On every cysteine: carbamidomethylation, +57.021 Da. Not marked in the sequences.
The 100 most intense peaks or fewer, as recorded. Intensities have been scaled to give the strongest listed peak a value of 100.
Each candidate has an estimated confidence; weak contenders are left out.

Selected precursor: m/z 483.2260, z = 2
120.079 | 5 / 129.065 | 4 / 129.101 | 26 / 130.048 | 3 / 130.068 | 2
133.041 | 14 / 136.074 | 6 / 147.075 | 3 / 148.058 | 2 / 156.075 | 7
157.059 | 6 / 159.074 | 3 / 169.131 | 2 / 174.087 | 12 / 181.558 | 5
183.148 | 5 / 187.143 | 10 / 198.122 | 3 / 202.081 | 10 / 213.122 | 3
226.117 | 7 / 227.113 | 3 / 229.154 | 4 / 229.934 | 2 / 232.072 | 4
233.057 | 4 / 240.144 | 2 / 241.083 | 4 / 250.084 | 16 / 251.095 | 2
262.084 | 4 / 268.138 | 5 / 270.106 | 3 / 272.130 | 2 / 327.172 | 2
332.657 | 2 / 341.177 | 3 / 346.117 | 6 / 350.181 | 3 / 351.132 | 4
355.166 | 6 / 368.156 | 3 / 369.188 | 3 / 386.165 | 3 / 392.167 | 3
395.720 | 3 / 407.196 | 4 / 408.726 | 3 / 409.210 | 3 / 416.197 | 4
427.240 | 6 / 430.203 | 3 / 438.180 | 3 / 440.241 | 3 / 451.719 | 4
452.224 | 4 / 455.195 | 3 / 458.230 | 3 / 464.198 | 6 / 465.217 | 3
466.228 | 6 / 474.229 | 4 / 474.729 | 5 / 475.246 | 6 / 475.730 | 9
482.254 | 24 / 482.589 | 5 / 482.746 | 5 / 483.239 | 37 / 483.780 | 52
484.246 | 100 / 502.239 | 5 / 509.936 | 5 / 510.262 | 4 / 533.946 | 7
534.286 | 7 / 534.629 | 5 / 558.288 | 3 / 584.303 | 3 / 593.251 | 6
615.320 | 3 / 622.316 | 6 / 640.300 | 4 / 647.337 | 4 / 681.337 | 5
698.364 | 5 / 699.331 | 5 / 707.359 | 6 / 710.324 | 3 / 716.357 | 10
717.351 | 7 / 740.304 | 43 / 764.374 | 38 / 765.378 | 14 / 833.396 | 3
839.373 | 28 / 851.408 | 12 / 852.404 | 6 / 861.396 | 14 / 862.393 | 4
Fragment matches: 250.084 is y2, 351.132 is y3, 707.359 is y6, 764.374 is y7, 851.408 is y8, 202.081 is b2, 502.239 is b5, 615.320 is b6, 716.357 is b7, 232.072 is y2-H2O, 833.396 is y8-H2O, 698.364 is b7-H2O, 699.331 is b7-NH3, 350.181 is b7-NH3^2+, 174.087 is a2, 474.229 is prec-H2O^2+, 133.041 is C(cam) immonium, 474.729 is prec-H2O^2+ isotope, 765.378 is y7 isotope, 852.404 is y8 isotope
ID: NSGSRITCA
ID confidence: high
Molecular formula: C36H64N14O15S | Monoisotopic mass: 964.4396 Da | Precursor error: -2.3 ppm | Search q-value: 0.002 | Stretches of unproven order: S4-R5, C8-A9

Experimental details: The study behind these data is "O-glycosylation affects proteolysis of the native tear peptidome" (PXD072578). Sampled organism(s): Homo sapiens. Conditions of this sample: material: tear fluid; extract: endogenous peptides (10 kDa filtrate). There was no protease digestion in this experiment. Mass spectrometer: Orbitrap Eclipse. Fragmentation method: HCD.